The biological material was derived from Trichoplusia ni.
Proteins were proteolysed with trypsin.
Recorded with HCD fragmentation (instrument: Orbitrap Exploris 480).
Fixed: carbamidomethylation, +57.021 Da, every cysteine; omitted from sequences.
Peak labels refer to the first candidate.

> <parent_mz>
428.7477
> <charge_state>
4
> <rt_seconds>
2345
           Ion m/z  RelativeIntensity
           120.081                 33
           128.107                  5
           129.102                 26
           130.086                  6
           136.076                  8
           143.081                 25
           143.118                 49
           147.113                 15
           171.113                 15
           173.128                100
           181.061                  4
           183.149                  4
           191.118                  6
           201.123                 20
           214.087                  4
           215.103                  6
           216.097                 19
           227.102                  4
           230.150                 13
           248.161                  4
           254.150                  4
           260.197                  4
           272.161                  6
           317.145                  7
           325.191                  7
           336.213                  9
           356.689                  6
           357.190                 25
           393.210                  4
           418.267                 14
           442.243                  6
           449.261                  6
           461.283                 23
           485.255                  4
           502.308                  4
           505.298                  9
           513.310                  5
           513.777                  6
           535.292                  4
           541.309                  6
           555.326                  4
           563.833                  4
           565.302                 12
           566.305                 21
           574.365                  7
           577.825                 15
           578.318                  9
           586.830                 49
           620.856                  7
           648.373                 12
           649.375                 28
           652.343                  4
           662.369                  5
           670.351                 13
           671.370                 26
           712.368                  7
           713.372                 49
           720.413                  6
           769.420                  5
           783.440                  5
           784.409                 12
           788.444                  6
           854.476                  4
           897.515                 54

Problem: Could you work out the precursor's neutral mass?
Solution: 1710.962 Da = 4 × (m/z − 1.00728).

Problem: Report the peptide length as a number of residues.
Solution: 16 amino acid residues.

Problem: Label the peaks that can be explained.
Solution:
- 147.113: y1 +K
- 461.283: y4 +ASR
- 574.365: y5 +I
- 336.213: y6 2+ +P
- 897.515: y8 +PE
- 449.261: y8 2+
- 513.310: y9 2+ +K
- 563.833: y10 2+ +T
- 620.856: y11 2+ +N
- 201.123: b2 +SL
- 272.161: b3 +A
- 783.440: b15 2+
- 129.102: y1-H2O
- 130.086: y1-NH3
- 662.369: y12-H2O 2+
- 254.150: b3-H2O
- 173.128: a2
- 317.145: internal-TNT

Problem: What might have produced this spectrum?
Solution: SLAVTNTKPEPIASRK - confident, 99%

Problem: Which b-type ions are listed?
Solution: b2, b3 and b15.

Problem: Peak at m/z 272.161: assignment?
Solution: The peak at m/z 272.161 comes from b3, that is, the first 3 residues (SLA), charge 1+.

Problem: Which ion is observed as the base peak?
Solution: m/z 173.128 is labelled a2, which refers to the first 2 residues (SL), charge 1+, minus CO.